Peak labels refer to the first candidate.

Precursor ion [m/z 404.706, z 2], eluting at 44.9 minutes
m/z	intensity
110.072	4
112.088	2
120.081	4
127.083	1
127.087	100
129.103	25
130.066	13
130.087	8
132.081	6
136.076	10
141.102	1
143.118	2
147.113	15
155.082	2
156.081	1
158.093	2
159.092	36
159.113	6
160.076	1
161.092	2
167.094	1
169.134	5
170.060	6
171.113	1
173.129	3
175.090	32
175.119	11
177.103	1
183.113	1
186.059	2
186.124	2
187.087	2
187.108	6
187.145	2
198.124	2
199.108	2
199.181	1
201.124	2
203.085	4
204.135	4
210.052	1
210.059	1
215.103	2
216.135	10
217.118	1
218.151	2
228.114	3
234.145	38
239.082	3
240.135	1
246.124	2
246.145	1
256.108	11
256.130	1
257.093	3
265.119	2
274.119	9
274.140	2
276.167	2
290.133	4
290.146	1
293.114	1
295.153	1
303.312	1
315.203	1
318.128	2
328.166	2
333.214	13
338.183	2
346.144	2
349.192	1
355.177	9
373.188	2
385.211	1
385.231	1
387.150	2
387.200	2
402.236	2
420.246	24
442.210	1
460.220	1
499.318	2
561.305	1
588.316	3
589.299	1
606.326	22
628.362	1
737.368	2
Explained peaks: y1 +K (147.11), y2 +S (234.15), y3 +V (333.21), y4 +S (420.25), y5 +W (606.33), y6 +M (737.37), b2 +AM (203.09), y1-H2O (129.10), y1-NH3 (130.09), y2-H2O (216.14), y2-NH3 (217.12), y3-H2O (315.20), y4-H2O (402.24), y5-H2O (588.32), y5-NH3 (589.30), y5-NH3 2+ (295.15), a2 (175.09), int(SVS-H2O) (256.13), int(SVS) (274.14), int(WSV-H2O) (355.18), int(WSV) (373.19), int(WSVS) (460.22), immonium W (159.09)
Rank 1: AMWSVSK (confidence 0.99)
PTMs: none; Molecular formula: C36H57N9O10S; Theoretical neutral mass: 807.3949 Da; Bonds covered: 6 of 6; From protein: BPI fold-containing family B member 1 (Bpifb1, Q61114); Position in protein: 458-464; Taxon: Mus musculus; Precursor neutral mass: 807.397 Da; Stretches of unproven order: none

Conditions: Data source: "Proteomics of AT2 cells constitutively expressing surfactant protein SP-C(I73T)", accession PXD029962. The sample was taken from Mus musculus. Sample details: strain: C57BL/6J; material: isolated lung alveolar type 2 cells; genotype: Sftpc I73T knock-in with Emc3 deletion in AT2 cells (I73T/CreERT;Emc3 flox/flox). Digested with trypsin. The measurements used Q Exactive HF as the mass spectrometer and HCD for fragmentation.